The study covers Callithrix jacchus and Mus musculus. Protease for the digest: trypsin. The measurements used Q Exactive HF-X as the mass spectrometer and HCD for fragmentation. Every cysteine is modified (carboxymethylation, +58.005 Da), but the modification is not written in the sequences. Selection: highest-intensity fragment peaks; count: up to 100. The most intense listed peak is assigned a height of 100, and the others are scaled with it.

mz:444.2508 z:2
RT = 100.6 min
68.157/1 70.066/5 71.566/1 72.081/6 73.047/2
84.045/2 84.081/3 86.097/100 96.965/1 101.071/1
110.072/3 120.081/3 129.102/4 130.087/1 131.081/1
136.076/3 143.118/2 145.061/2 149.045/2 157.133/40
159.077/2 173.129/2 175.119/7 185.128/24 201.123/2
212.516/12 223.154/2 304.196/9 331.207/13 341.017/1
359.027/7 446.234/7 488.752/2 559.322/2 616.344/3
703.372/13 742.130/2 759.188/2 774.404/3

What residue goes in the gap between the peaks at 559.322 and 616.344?
Gap of 57.022 observed, consistent with residue mass 57.021 for glycine (G).

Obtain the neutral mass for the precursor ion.
Take the m/z, subtract 1.00728, multiply what remains by 2, and you get 886.487 Da.

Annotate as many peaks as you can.
y1+ +R: 175.12
y3+ +GV: 331.21
y4+ +D: 446.23
y5+ +L: 559.32
y6+ +G: 616.34
y7+ +S: 703.37
y8+ +A: 774.40
b2+ +LA: 185.13
a2+: 157.13
internal AS-CO: 131.08
internal SG: 145.06
internal AS: 159.08
Imm-V: 72.08
Imm-L/I: 86.10

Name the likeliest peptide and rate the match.
LASGLDGVR
How sure: 0.99

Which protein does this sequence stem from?
Opioid binding protein/cell adhesion molecule like (OPCML, A0A8I3VVR7, Callithrix jacchus), residues 260 to 268.